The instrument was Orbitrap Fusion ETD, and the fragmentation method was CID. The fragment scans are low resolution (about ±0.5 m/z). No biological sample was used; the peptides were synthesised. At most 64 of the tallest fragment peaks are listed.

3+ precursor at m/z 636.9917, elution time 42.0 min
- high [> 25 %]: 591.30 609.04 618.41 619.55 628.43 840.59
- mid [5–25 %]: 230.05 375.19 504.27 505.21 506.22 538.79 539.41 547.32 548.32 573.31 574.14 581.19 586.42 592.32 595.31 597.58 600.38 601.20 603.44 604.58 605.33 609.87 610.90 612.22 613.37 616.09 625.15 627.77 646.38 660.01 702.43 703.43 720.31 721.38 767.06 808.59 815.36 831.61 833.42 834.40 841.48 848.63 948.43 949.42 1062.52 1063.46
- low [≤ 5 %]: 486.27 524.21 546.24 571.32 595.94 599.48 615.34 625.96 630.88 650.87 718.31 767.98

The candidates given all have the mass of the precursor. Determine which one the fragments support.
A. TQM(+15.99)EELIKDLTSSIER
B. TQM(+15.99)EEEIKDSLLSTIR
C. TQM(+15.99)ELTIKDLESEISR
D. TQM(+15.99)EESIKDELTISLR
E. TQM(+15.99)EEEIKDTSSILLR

Answer: C
Compare the matched b and y ions: 11 for A, 7 for B, 17 for C, 10 for D and 8 for E.

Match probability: 99%
Annotated peaks:
375.19,y3
504.27,y4
591.30,y5
948.43,y8
767.06,y13 2+
840.59,y14 2+
230.05,b2
506.22,b4
660.01,b11 2+
486.27,y4-H2O
573.31,y5-H2O
831.61,y14-H2O 2+
601.20,b5-H2O
538.79,y9 2+ or b9 2+
595.31,b10 2+ or y10 2+
702.43,y12 2+ or y6-H2O
720.31,y6 or b6
592.32,y5 iso1